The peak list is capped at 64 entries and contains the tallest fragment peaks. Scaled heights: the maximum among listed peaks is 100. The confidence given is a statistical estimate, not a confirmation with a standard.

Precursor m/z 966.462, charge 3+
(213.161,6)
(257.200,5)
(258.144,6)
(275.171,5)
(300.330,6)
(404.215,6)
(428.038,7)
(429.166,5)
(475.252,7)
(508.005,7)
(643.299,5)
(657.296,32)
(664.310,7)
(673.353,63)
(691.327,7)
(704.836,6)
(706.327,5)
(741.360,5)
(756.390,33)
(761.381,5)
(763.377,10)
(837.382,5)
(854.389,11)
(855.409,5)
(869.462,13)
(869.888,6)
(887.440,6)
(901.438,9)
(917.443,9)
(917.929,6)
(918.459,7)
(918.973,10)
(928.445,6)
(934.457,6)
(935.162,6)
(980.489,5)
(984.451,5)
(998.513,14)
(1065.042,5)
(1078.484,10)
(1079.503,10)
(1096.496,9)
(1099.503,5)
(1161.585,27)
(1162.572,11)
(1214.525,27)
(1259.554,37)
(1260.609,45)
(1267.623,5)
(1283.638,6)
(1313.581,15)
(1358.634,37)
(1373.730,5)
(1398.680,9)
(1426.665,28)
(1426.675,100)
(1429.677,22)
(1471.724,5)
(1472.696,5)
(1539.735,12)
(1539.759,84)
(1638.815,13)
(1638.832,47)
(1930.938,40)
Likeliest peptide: KKPEDSPSDDDVLIVYELT(ph)PTAEQK
Match confidence: firm
Backbone bonds with an ion: 14 of 24
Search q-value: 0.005
Source protein: E3 SUMO-protein ligase RanBP2 (RANBP2, P49792)
Taxon: Homo sapiens
Neutral mass: 2896.364 Da
Order not shown by the fragments: P3-D9, L18-T19, P20-T21, Q24-K25
Marked peaks:
(213.161,6) (int VL)
(257.200,5) (b2)
(258.144,6) (y2-NH3)
(275.171,5) (y2)
(300.330,6) (none)
(404.215,6) (y3)
(428.038,7) (none)
(429.166,5) (none)
(475.252,7) (y4)
(508.005,7) (none)
(643.299,5) (none)
(657.296,32) (b12²⁺)
(664.310,7) (none)
(673.353,63) (y6)
(691.327,7) (none)
(704.836,6) (b13-H2O²⁺)
(706.327,5) (none)
(741.360,5) (none)
(756.390,33) (y7-H3PO4)
(761.381,5) (b14-H2O²⁺)
(763.377,10) (none)
(837.382,5) (none)
(854.389,11) (none)
(855.409,5) (none)
(869.462,13) (y8-H3PO4)
(869.888,6) (none)
(887.440,6) (none)
(901.438,9) (b16²⁺)
(917.443,9) (none)
(917.929,6) (none)
(918.459,7) (none)
(918.973,10) (none)
(928.445,6) (none)
(934.457,6) (none)
(935.162,6) (none)
(980.489,5) (none)
(984.451,5) (b9)
(998.513,14) (y9-H3PO4)
(1065.042,5) (none)
(1078.484,10) (y9-H2O)
(1079.503,10) (none)
(1096.496,9) (y9)
(1099.503,5) (b10)
(1161.585,27) (y10-H3PO4)
(1162.572,11) (none)
(1214.525,27) (b11)
(1259.554,37) (y10)
(1260.609,45) (none)
(1267.623,5) (none)
(1283.638,6) (none)
(1313.581,15) (b12)
(1358.634,37) (y11)
(1373.730,5) (y12-H3PO4)
(1398.680,9) (a13)
(1426.665,28) (b13)
(1426.675,100) (none)
(1429.677,22) (none)
(1471.724,5) (y12)
(1472.696,5) (none)
(1539.735,12) (none)
(1539.759,84) (b14)
(1638.815,13) (b15)
(1638.832,47) (none)
(1930.938,40) (b17)

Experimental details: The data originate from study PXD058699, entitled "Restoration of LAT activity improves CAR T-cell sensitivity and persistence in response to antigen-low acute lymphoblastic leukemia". Sample species: Homo sapiens. Peptides were generated by digestion with trypsin. The experiment used Q Exactive HF-X as its mass spectrometer. Fragments with a clear isotope pattern were recalculated as singly charged ions.